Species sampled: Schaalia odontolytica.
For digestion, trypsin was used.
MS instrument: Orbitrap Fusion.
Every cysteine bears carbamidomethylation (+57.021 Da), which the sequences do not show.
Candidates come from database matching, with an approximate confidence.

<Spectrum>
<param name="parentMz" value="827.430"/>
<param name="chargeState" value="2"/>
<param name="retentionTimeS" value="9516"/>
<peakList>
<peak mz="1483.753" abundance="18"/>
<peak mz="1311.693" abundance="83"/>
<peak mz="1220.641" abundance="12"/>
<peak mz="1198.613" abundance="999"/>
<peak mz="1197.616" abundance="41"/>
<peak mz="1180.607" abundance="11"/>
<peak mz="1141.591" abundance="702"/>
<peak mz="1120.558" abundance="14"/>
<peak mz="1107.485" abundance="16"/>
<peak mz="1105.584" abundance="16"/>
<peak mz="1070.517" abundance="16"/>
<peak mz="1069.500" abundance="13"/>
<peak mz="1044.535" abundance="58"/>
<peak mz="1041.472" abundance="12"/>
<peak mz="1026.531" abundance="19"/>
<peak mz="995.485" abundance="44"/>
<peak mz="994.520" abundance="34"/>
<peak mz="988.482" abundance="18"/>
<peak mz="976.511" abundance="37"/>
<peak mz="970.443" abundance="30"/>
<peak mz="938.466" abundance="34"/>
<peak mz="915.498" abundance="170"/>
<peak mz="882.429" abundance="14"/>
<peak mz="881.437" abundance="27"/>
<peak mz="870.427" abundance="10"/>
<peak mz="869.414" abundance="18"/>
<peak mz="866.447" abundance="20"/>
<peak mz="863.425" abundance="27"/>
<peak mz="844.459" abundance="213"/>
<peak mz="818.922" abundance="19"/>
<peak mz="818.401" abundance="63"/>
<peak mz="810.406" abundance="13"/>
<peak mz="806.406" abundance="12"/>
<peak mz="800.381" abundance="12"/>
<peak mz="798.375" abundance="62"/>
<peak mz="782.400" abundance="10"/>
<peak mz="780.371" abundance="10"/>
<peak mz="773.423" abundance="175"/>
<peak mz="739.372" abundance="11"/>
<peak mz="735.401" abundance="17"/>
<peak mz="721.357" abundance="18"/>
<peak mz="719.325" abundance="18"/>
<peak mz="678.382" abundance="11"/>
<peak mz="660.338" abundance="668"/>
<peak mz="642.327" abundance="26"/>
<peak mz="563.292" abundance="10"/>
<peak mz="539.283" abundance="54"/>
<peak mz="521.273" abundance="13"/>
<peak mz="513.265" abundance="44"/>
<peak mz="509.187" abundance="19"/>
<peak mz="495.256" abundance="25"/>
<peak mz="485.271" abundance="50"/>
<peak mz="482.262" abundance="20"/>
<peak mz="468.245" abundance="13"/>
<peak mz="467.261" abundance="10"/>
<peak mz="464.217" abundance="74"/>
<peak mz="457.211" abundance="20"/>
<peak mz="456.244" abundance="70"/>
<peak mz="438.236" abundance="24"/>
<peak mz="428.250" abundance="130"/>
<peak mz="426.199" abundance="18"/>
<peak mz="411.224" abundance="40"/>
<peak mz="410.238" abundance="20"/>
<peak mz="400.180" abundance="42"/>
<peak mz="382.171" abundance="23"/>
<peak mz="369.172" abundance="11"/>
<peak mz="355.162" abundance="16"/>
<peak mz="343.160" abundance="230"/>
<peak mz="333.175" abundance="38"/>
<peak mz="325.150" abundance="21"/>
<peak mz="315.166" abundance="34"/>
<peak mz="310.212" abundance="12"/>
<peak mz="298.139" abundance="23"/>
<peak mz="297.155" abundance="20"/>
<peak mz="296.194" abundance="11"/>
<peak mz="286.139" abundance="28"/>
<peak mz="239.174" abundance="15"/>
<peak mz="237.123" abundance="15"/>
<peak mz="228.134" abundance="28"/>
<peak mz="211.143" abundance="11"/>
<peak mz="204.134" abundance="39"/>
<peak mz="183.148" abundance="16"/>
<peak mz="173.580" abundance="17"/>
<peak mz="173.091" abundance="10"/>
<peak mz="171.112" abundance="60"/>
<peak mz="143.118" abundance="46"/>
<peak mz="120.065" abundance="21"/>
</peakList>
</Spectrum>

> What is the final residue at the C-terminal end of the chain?
K, that is, lysine.

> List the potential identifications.
GLGDIGPEAALPVMEGK 0.99

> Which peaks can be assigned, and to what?
m/z 1198.613: y12
m/z 1141.591: y11
m/z 660.338: y6
m/z 343.160: b4
m/z 844.459: y8
m/z 773.423: y7
m/z 915.498: y9
m/z 428.250: a5
m/z 1311.693: y13
m/z 464.217: y4
m/z 456.244: b5
m/z 171.112: b2
m/z 1044.535: y10
m/z 485.271: a6
m/z 143.118: a2
m/z 513.265: b6
m/z 204.134: y2
m/z 333.175: y3
m/z 976.511: b11-H2O
m/z 994.520: b11
m/z 315.166: y3-H2O
m/z 286.139: int. LGD
m/z 228.134: b3
m/z 863.425: b10-H2O
m/z 881.437: b10
m/z 642.327: y6-H2O
m/z 495.256: b6-H2O
m/z 438.236: b5-H2O
m/z 298.139: int. PEA
m/z 325.150: b4-H2O
m/z 482.262: int. PEAAL
m/z 457.211: int. PVME
m/z 818.922: precursor-NH3^2
m/z 1026.531: y10-H2O
m/z 721.357: b8-H2O
m/z 1483.753: y15
m/z 355.162: int. GPEA
m/z 183.148: int. LP-CO
m/z 810.406: b9
m/z 310.212: int. LPV
m/z 1180.607: y12-H2O
m/z 211.143: int. LP
m/z 563.292: y5
m/z 782.400: a9

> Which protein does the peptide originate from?
NAD-dependent malic enzyme (AOLFYP35_00151, A0A6N2R1M8), residues 151 to 167; number of other genes with the same peptide: 4.

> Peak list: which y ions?
y2, y3, y4, y5, y6, y7, y8, y9, y10, y11, y12, y13 and y15.

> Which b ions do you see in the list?
b2, b3, b4, b5, b6, b9, b10 and b11.